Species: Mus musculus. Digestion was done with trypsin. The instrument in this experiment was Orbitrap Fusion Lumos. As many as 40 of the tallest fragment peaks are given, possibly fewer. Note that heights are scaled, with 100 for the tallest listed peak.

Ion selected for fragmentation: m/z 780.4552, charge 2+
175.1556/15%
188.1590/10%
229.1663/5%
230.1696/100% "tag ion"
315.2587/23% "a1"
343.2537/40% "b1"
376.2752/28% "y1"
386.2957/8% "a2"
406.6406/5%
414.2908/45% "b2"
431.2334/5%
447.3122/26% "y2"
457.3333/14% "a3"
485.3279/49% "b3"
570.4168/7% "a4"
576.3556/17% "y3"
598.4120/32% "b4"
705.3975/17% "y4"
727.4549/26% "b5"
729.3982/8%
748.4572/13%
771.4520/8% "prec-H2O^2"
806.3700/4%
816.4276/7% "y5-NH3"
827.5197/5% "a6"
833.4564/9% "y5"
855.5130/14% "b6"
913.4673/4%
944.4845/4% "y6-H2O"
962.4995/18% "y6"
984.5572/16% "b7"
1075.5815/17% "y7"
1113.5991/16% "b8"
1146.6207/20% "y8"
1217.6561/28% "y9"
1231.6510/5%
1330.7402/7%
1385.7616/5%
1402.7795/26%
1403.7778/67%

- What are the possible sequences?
  [TMT6plex]-LAALEQEEAK[TMT6plex] (0.99)

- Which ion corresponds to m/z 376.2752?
  Peak at m/z 376.2752, assigned y1: the last residue (K), charge 1+.

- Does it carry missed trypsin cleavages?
  Missed sites: 0.

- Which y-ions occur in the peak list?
  y1, y2, y3, y4, y5, y6, y7, y8 and y9.